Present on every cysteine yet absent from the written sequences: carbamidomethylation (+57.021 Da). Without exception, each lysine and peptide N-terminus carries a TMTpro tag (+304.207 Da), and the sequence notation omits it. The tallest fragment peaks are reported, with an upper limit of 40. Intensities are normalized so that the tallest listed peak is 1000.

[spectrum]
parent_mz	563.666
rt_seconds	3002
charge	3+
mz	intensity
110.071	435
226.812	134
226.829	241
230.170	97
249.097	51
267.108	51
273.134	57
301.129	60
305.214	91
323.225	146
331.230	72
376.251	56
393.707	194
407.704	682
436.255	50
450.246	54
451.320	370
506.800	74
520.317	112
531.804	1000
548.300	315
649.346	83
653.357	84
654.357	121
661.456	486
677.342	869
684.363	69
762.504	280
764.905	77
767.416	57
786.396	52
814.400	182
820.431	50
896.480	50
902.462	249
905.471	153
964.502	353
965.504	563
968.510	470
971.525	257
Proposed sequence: AGDEHITPIK
Confidence: 99%
Mods: only the fixed ones
Molecular formula: C63[13C]14H127N15[15N]4O22
Monoisotopic mass: 1687.9754 Da
Backbone bonds with an ion: 7 of 9
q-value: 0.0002
Protein: Thioredoxin peroxidase (Bd3525, Q6MHL7)
Residues: 166-175
Order not shown by the fragments: G2-D3, P8-I9
Ions assigned: 677.342 (b4) | 407.704 (b5^2) | 661.456 (y3) | 110.071 (imm H) | 451.320 (y1) | 548.300 (b3) | 762.504 (y4) | 814.400 (b5) | 305.214 (tag ion) | 649.346 (a4) | 331.230 (y3^2) | 376.251 (b1) | 249.097 (internal-EH-18) | 267.108 (internal-EH)

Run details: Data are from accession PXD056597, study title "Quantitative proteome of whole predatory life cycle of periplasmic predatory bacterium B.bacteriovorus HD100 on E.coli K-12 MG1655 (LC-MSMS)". The sample derives from Bdellovibrio bacteriovorus HD100. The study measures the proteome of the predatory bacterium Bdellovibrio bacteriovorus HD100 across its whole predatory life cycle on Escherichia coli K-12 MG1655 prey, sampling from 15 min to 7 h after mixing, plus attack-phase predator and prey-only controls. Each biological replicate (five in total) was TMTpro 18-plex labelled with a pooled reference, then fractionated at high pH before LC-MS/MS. Recorded for this sample: strain: HD100 and K-12 MG1655; material: cell pellet; genotype: wild type; medium: Ca/HEPES buffer. The enzyme used for digestion was trypsin. The measurements were made on Orbitrap Fusion Lumos.